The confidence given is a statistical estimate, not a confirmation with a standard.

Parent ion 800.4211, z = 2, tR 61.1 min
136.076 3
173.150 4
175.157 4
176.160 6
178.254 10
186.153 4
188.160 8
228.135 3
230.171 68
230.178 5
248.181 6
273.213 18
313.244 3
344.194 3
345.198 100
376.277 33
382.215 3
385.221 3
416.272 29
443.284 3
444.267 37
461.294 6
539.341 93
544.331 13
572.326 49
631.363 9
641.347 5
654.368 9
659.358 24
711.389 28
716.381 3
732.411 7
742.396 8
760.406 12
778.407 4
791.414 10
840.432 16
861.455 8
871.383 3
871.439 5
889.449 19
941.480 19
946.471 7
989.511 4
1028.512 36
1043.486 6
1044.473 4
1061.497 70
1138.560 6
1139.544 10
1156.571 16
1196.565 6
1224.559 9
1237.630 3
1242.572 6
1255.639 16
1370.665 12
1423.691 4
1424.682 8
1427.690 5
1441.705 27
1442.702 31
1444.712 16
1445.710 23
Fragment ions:
y1 376.28
y2 539.34
y3 654.37
y4 711.39
y5 840.43
y6 941.48
y7 1028.51
y8 1156.57
y9 1255.64
b1 345.20
b2 444.27
b3 572.33
b4 659.36
b5 760.41
b6 889.45
b7 946.47
b8 1061.50
b9 1224.56
y8-H2O 1138.56
y8-NH3 1139.54
y9-H2O 1237.63
b4-H2O 641.35
b5-H2O 742.40
b6-H2O 871.44
b8-H2O 1043.49
b8-NH3 1044.47
a2 416.27
a3 544.33
a4 631.36
a5 732.41
a6 861.46
a9 1196.57
prec-H2O++ 791.41
int VQ 228.14
imm. Y 136.08
cleaved tag 230.17
Top hit: [TMT6plex]-DVQSTEGDYK[TMT6plex]
Confidence in the match: 99%
Molecular formula: C63[13C]8H112N14[15N]2O25 | Bonds covered: 9 of 9 | Residues whose order the peaks leave open: none

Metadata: Taxon: Desulfitobacterium hafniense DCB-2. Conditions of this sample: strain: DCB-2; material: cells; extract: OFF-Gel peptide fraction; fraction: 01. Proteins were cut into peptides with trypsin. Measured on Orbitrap Fusion Lumos (HCD).